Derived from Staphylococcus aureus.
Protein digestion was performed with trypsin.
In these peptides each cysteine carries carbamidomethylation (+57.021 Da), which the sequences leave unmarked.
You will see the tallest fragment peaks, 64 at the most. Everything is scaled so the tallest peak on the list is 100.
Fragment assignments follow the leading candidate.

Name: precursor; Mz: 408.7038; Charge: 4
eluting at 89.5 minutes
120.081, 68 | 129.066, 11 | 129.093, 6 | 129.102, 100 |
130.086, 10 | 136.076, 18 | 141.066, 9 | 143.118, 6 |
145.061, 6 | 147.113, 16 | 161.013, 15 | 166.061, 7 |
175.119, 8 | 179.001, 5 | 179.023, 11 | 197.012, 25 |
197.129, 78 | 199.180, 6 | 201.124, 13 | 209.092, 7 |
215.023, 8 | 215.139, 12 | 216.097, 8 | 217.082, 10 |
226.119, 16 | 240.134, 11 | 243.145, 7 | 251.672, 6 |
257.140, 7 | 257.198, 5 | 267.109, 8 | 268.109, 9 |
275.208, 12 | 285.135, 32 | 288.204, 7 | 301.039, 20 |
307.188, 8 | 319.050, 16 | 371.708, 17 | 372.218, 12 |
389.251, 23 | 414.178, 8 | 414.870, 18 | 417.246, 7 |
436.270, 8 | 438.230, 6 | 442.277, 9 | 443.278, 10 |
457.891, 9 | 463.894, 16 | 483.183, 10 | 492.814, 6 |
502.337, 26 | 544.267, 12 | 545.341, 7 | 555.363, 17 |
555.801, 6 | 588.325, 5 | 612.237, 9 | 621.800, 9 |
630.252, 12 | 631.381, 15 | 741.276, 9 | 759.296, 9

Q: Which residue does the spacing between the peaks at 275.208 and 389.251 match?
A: The observed gap, 114.043, agrees with the residue mass of asparagine (N), 114.043.

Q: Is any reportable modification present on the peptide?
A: No, there is none to report.

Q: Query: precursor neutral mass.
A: Evaluating 4 × (m/z − 1.00728) gives 1630.786 Da.

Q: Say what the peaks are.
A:
mz,ion
120.08,F immonium
129.10,y1-H2O
130.09,y1-NH3
147.11,y1
215.14,a2
251.67,y4 2+
257.20,y2-H2O
275.21,y2
307.19,y5-H2O 2+
371.71,y6-H2O 2+
372.22,y3-NH3
389.25,y3
414.18,int(FHE)
414.87,y10 3+
438.23,y7 2+
463.89,y11 3+
483.18,int(HETD)
502.34,y4
544.27,y9-H2O 2+
621.80,y10 2+
631.38,y5

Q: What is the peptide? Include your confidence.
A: ELFHETDEEINKK
Confidence: firm
Close rivals: n/a

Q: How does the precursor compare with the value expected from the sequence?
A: Theoretical m/z = 408.7032, thus error = +1.4 ppm.

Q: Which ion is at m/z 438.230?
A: m/z 438.230 is assigned as y7 2+, that is, the last 7 residues (DEEINKK), charge 2+.